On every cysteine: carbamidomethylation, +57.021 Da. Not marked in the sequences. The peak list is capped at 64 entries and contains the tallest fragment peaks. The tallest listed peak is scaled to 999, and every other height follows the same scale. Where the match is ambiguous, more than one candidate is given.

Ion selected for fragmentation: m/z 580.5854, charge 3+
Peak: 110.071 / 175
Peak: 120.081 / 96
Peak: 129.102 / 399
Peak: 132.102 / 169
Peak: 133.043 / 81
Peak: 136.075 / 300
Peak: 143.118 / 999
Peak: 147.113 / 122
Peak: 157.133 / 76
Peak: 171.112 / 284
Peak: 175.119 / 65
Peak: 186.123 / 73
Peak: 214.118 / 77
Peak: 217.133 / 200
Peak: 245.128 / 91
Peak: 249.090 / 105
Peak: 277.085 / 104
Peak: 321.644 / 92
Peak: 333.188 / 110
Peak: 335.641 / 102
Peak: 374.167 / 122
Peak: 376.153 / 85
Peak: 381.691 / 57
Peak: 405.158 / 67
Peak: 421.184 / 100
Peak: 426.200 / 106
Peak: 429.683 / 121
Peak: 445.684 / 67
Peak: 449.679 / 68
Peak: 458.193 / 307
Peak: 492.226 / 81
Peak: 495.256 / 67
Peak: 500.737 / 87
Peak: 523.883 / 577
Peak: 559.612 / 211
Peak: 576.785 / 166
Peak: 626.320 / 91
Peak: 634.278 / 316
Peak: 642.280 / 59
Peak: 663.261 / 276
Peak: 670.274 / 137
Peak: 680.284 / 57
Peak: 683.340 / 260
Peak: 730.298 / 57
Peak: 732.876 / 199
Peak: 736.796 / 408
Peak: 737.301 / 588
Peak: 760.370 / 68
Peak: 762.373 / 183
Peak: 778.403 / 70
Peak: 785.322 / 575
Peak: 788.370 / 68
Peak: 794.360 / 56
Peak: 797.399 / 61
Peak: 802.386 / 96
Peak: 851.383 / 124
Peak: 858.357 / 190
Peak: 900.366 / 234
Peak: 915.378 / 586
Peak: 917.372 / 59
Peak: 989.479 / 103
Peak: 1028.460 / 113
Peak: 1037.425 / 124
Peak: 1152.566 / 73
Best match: AVPFCQHYGVCGGCK (almost certain, 99%)
Mods: only the fixed ones; Chemical formula: C74H110N22O21S3; Calculated mass: 1738.7378 Da; Cleavages seen: 9 of 14; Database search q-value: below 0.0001; Observed mass: 1738.734 Da; Order not shown by the fragments: A1-V2, C5-Q6, V10-C11, G12-C14
Peak assignments: 110.071 imm(H) | 120.081 imm(F) | 129.102 y1-H2O+ | 133.043 imm(C(cam)) | 136.075 imm(Y) | 143.118 a2+ | 147.113 y1+ | 171.112 b2+ | 405.158 internal PFC | 421.184 y4+ | 523.883 y13+++ | 663.261 y11++ | 670.274 internal PFCQH | 680.284 y6+ | 736.796 y12++ | 737.301 y7+ | 785.322 y13++ | 900.366 y8+ | 1037.425 y9+
Likely interfering peptide: M[Oxidation]EVNVYNIKGEDTGR [z=3] - 175.119 y1+ | 277.085 b2+ | 333.188 y3+ | 376.153 b3+ | 634.278 y6+ | 762.373 y7+ | 1152.566 y10+

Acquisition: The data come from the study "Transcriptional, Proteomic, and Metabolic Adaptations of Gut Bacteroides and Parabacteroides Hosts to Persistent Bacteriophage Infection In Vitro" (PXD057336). Digest: trypsin. Instrument = Orbitrap Exploris 480; fragmentation = HCD.